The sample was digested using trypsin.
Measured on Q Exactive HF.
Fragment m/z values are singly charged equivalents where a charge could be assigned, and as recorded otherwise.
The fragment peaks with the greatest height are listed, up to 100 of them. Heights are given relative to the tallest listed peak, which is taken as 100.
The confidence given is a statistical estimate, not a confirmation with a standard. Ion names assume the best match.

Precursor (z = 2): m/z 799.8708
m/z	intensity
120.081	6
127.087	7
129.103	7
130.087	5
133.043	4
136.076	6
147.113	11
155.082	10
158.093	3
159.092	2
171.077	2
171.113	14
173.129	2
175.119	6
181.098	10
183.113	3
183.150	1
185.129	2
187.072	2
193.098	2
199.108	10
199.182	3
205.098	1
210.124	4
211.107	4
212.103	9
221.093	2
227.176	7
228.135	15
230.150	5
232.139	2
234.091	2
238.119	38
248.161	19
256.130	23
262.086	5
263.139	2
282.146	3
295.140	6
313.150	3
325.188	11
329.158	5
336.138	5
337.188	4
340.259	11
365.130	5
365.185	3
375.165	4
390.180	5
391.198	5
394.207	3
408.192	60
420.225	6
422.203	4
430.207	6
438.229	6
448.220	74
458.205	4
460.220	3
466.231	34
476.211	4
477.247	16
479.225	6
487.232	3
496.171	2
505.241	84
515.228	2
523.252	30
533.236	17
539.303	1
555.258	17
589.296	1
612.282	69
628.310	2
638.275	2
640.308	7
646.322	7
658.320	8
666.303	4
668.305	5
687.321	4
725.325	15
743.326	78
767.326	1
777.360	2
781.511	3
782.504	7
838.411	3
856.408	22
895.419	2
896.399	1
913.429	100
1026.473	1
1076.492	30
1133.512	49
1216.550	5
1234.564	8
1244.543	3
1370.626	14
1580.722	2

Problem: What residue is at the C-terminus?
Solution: Lysine, i.e. K.

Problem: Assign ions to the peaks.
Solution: 120.081: Imm-F, 127.087: int(GP-CO), 129.103: y1-H2O+, 130.087: y1-NH3+, 133.043: Imm-C(cam), 136.076: Imm-Y, 147.113: y1+, 155.082: int(GP), 171.113: int(GL), 181.098: int(PT-H2O), 183.113: a2+, 193.098: b2-H2O+, 199.108: int(PT), 205.098: int(GF), 211.107: b2+, 221.093: int(GY), 230.150: y2-H2O+, 234.091: int(C(cam)T-CO), 238.119: int(GPT-H2O), 248.161: y2+, 256.130: int(GPT), 262.086: int(C(cam)T), 313.150: int(GPTG), 336.138: int(MGF), 337.188: a4+, 365.130: int(GFC(cam)), 365.185: b4+, 390.180: y3-H2O+, 391.198: int(GYGL), 408.192: y3+, 448.220: b5-H2O+, 466.231: b5+, 496.171: int(MGFC(cam)), 505.241: b6-H2O+, 523.252: b6+, 555.258: y4+, 589.296: int(PTGYGL), 612.282: y5+, 666.303: y12++, 668.305: b7-H2O+, 725.325: b8-H2O+, 838.411: b9-H2O+, 895.419: y8-H2O+, 896.399: y8-NH3+, 913.429: y8+, 1026.473: b11-H2O+, 1076.492: y9+, 1133.512: y10+, 1216.550: y11-H2O+, 1234.564: y11+, 1370.626: y13-H2O+

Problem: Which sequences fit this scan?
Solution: (pyro)-QVGPTGYGLMGFC(cam)TK
Match confidence: 99%

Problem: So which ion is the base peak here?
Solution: It is y8+ at m/z 913.429: the last 8 residues (GLMGFCTK), charge 1+.